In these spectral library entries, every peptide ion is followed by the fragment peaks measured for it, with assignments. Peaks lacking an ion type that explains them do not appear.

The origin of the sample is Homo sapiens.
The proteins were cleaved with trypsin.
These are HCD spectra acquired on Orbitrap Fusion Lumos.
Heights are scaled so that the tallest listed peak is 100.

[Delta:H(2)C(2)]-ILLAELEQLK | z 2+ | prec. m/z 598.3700
<pre>
112.112;78% <a1+>
129.102;5% <y1-H2O+>
130.086;3% <y1-NH3+>
147.113;6% <y1+>
157.134;2% <internal LA-CO>
185.129;4% <internal LA>
201.087;3% <internal AE>
215.139;2% <internal EL-CO>
225.124;2% <internal EL-H2O>
225.196;100% <a2+>
240.098;2% <internal EQ-H2O>
242.150;2% <internal QL>
243.133;6% <internal EL>
253.191;57% <b2+>
258.108;5% <internal EQ>
260.196;4% <y2+>
314.170;9% <internal LAE>
353.182;3% <internal LEQ-H2O>
366.276;8% <b3+>
370.247;5% <y3-H2O+>
371.192;4% <internal LEQ>
388.256;7% <y3+>
427.256;4% <internal LLAE>
437.311;2% <b4+>
443.213;4% <internal AELE>
499.287;3% <y4-H2O+>
517.299;7% <y4+>
566.356;3% <b5+>
630.381;10% <y5+>
741.423;2% <y6-H2O+>
759.426;9% <y6+>
830.462;29% <y7+>
926.520;2% <y8-NH3+>
943.545;44% <y8+>
1056.624;2% <y9+>
</pre>
Estimated confidence: good